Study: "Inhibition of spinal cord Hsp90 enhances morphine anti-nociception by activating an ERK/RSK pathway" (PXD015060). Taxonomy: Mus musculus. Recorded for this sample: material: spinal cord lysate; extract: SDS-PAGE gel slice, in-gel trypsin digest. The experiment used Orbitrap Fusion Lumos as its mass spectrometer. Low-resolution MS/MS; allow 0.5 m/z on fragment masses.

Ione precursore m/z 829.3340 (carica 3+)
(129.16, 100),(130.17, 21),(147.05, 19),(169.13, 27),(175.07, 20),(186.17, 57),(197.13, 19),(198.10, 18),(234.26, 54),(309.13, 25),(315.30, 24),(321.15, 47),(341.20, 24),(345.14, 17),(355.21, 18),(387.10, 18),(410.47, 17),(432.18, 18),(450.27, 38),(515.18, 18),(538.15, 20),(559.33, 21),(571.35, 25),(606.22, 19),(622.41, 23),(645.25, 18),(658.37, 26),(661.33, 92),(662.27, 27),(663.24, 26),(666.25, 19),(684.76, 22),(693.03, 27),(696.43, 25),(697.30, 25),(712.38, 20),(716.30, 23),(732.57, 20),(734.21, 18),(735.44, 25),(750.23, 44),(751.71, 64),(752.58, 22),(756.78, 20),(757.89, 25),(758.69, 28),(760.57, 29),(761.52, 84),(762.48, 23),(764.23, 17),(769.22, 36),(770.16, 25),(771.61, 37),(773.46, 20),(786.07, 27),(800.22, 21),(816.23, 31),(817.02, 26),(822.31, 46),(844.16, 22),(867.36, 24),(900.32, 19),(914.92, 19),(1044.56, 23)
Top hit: GKES(+79.97)QEQPVS(+79.97)DSHQQPNESSK
ID confidence: 65%
Other candidates: GKES(+79.97)QEQPVSDS(+79.97)HQQPNESSK, 30%
The site of the modification is ambiguous.
Protein: SPARC-like protein 1 (Sparcl1, P70663)
Residues: 152-172
Taxon: Mus musculus
Peak identities, assuming the first: 147.05 = y1; 234.26 = y2; 321.15 = y3; 450.27 = y4; 661.33 = y6; 571.35 = y10++; 712.38 = y12++; 186.17 = b2; 315.30 = b3; 867.36 = b7; 751.71 = b19+++; 129.16 = y1-H2O; 169.13 = b2-NH3; 761.52 = y14-H3PO4++ or y13++; 662.27 = y6 M+1